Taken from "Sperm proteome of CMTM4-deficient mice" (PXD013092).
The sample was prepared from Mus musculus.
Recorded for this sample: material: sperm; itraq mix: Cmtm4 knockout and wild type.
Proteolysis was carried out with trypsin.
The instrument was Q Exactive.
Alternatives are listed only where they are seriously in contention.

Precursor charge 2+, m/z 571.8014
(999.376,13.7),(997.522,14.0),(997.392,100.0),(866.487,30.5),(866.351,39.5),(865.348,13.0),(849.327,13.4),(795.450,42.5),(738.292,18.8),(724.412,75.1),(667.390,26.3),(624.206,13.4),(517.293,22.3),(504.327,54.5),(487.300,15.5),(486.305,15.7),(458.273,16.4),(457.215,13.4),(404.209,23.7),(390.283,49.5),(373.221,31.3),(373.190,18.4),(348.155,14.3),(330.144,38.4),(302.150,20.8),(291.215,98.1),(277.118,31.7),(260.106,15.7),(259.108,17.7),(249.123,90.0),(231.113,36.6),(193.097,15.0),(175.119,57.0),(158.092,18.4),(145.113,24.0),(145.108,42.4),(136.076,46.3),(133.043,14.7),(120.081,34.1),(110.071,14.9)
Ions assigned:
mz,ion
120.081,imm F
136.076,imm Y
145.108,cleaved tag
249.123,a2
259.108,b2-H2O
277.118,b2
291.215,y1
330.144,b3-H2O
348.155,b3
390.283,y2
487.300,y3-NH3
504.327,y3
667.390,y4
724.412,y5
795.450,y6
866.487,y7
Sequence: EFAAGYNVK[iTRAQ4plex]
Estimated confidence: 99%
Lower-ranked matches: n/a
PTMs: an iTRAQ 4-plex tag on K9; Calculated monoisotopic mass: 1141.5890 Da; Bonds covered: 7 of 8; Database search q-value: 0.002